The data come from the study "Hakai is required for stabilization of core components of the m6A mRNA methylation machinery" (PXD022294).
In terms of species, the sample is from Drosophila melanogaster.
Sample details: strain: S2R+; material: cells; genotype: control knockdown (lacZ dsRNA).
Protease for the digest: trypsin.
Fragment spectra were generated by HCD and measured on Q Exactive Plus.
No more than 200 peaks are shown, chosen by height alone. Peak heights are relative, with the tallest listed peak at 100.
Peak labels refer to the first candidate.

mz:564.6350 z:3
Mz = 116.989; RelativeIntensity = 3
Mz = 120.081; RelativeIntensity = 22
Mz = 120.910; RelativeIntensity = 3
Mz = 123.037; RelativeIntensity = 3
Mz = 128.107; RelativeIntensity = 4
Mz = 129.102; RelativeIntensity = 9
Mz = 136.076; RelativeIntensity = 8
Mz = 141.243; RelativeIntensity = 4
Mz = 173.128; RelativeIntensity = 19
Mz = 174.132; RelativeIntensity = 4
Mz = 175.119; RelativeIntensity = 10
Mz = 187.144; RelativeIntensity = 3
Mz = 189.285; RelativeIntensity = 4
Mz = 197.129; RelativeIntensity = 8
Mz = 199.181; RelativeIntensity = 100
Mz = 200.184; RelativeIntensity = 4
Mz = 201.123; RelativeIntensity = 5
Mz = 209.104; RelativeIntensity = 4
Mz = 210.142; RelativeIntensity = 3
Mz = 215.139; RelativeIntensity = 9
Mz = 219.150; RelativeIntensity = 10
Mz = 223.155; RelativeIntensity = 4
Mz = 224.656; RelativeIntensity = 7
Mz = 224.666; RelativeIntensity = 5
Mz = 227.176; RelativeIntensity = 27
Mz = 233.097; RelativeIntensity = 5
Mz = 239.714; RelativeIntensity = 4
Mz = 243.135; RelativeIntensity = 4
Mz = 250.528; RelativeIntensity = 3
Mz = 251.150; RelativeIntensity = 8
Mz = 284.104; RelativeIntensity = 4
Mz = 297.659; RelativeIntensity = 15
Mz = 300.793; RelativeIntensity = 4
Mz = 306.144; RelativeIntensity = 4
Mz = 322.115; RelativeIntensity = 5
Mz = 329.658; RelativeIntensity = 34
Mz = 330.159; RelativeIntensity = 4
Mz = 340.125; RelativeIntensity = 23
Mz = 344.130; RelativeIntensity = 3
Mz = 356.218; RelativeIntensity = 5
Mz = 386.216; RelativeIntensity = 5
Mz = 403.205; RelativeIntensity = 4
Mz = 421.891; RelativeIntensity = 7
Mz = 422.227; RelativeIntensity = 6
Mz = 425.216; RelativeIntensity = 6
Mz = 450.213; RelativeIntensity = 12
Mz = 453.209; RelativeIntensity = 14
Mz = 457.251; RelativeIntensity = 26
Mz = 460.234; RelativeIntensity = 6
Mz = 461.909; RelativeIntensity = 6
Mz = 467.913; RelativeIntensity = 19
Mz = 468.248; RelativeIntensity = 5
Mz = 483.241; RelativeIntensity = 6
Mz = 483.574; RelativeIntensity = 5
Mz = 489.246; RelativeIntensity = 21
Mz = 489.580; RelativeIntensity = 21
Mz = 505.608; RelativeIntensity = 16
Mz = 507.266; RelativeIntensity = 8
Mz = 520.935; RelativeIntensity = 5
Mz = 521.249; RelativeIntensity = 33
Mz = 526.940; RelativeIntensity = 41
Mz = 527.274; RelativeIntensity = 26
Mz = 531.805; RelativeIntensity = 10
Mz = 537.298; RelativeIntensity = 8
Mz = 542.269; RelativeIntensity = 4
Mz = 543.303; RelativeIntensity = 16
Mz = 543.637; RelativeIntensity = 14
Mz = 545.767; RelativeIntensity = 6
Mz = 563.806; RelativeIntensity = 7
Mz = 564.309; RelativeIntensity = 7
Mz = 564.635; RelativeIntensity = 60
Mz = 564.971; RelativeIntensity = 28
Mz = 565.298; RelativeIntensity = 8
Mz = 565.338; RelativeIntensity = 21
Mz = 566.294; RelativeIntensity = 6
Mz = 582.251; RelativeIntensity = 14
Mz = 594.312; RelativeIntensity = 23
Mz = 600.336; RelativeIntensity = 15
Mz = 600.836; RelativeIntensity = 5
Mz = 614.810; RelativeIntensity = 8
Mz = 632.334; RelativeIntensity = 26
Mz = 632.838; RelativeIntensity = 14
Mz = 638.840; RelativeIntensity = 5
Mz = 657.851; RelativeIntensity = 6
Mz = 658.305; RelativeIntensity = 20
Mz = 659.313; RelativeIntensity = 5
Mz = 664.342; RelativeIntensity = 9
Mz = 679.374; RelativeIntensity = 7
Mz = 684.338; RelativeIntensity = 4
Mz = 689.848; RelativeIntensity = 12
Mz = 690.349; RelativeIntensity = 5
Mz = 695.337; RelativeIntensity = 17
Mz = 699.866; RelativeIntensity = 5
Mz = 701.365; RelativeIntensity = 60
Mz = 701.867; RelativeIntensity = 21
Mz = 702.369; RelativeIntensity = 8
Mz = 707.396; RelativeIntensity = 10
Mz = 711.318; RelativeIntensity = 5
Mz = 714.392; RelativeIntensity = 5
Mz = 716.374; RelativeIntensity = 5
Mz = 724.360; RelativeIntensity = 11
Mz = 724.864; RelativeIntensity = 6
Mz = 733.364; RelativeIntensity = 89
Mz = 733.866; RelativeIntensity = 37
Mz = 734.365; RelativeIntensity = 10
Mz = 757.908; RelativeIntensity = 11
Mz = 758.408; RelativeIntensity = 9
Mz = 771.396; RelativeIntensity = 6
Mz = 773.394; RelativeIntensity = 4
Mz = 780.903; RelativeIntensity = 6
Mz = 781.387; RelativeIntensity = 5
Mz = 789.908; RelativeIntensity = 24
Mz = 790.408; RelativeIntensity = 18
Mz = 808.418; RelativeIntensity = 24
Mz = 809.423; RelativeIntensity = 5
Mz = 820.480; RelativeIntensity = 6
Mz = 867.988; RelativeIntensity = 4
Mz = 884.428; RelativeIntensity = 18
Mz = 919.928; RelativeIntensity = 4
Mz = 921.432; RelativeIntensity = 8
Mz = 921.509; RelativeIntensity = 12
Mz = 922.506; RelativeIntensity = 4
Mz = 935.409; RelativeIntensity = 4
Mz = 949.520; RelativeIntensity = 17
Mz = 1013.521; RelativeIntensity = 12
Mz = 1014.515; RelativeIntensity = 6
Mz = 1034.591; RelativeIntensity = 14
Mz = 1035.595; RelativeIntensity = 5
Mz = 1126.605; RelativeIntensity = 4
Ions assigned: y1 +R (175.119); y3 +QM[Oxidation] (450.213); y4 +A (521.249); y5 +H (658.305); y5++ (329.658); y6 +L (771.396); y8 +EL (1013.521); y8++ (507.266); y9 +L (1126.605); y10++ +H (632.334); y11++ +D (689.848); y11+++ (460.234); y12++ +S (733.364); y12+++ (489.246); y13++ +L (789.908); y13+++ (526.940); b2 +LL (227.176); b5 +SDH (566.294); b6 +L (679.374); b7 +E (808.418); b8 +L (921.509); b9 +L (1034.591); y3-CH4SO (386.216); y4-CH4SO (457.251); y5-CH4SO (594.312); y5-CH4SO++ (297.659); y6-CH4SO (707.396); y7-CH4SO (820.480); y8-CH4SO (949.520); y10-CH4SO++ (600.336); y11-CH4SO++ (657.851); y12-CH4SO++ (701.365); y12-H2O++ (724.360); y13-CH4SO++ (757.908); y13-H2O++ (780.903); y13-NH3++ (781.387); a2 (199.181); prec-CH4SO+++ (543.303); prec+++ (564.635); int. LS-CO (173.128); int. LS (201.123); int. HA (209.104); int. LE-CO (215.139); int. HL-CO (223.155); int. LE (243.135); int. HL (251.150); int. SDH-H2O (322.115); int. SDH (340.125); int. LEL (356.218); int. LSDH (453.209); int. LS-CO isotope (174.132); a2 isotope (200.184); y5++ isotope (330.159); y12+++ isotope (489.580); y13+++ isotope (527.274); prec-CH4SO+++ isotope (543.637); prec+++ isotope (564.971); y10-CH4SO++ isotope (600.836); y10++ isotope (632.838); y5 isotope (659.313); y11++ isotope (690.349); y12-CH4SO++ isotope (701.867); y12-CH4SO++ 2nd isotope (702.369); y12-H2O++ isotope (724.864); y12++ isotope (733.866); y12++ 2nd isotope (734.365); y13-CH4SO++ isotope (758.408); y13++ isotope (790.408); b7 isotope (809.423); b8 isotope (922.506); y8 isotope (1014.515); b9 isotope (1035.595)
Call: LLSDHLELLHAQM[Oxidation]R
Estimated confidence: confident
Mods: oxidation on M13 | Monoisotopic mass: 1690.8825 Da | Explained intensity: 75% | Cleavages seen: 12 of 13 | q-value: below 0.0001 | Protein match: rRNA biogenesis protein RRP5 (Rrp5, Q9VC94) | Organism: Drosophila melanogaster | Residues whose order the peaks leave open: Q12-M13